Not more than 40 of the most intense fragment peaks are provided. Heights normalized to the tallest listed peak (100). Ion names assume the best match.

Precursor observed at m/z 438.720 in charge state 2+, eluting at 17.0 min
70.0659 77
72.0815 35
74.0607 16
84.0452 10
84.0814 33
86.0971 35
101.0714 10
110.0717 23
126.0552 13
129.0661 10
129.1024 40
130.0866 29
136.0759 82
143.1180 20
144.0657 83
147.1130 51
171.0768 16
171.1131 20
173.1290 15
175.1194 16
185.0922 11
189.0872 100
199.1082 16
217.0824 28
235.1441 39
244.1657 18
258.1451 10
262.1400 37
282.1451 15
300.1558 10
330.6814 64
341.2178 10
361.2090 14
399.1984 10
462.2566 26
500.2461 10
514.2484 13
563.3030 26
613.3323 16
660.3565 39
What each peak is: 147.1130 (y1) | 262.1400 (y2) | 361.2090 (y3) | 462.2566 (y4) | 563.3030 (y5) | 660.3565 (y6) | 330.6814 (y6++) | 217.0824 (b2) | 129.1024 (y1-H2O) | 130.0866 (y1-NH3) | 189.0872 (a2) | 171.1131 (int(TP-CO)) | 199.1082 (int(TP)) | 282.1451 (int(TPT-H2O)) | 300.1558 (int(TPT)) | 514.2484 (int(PTTVD)) | 70.0659 (immonium P) | 72.0815 (immonium V) | 74.0607 (immonium T) | 84.0814 (immonium K-NH3)
Candidate: DTPTTVDK (confident)
Mods: none; Intensity explained: 60%; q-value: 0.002; From protein: ABC transporter domain-containing protein (abcf-3, Q20306); Species: Caenorhabditis elegans; Residues the ladder does not order: D1-T2

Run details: Species in the dataset: Caenorhabditis elegans and Homo sapiens. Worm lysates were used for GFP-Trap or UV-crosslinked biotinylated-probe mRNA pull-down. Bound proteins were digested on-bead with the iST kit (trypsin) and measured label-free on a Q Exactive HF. Protease: trypsin. Spectra were acquired by HCD fragmentation; the instrument was Q Exactive HF.